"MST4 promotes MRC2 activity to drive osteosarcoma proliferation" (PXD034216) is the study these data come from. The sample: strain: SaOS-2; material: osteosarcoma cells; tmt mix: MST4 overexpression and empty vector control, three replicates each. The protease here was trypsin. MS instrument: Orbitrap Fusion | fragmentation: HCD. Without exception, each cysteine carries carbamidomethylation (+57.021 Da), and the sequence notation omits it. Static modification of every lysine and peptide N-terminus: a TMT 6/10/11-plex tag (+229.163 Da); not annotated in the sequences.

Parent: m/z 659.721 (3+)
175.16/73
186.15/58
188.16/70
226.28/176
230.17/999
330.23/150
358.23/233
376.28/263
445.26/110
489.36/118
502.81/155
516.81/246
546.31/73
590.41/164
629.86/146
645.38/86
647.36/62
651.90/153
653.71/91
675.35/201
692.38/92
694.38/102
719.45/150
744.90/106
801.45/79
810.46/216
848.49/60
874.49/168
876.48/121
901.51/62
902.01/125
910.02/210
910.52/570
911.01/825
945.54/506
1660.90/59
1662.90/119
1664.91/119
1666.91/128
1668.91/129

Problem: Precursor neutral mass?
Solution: The m/z less the proton mass (1.00728), all multiplied by 3, is 1976.141 Da.

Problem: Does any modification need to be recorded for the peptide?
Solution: No, none to report.

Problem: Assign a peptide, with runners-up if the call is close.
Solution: QSTEKPEETLK, 99%

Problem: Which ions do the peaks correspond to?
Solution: tag ion 230.17, a1 330.23, b1 358.23, y1 376.28, b2 445.26, y2 489.36, b5^2+ 516.81, b3 546.31, y3 590.41, b7^2+ 629.86, a4 647.36, y7^2+ 651.90, prec-H2O^3+ 653.71, b4 675.35, b8^2+ 694.38, y4 719.45, b9^2+ 744.90, b10^2+ 801.45, y10^2+ 810.46, y5 848.49, y6 945.54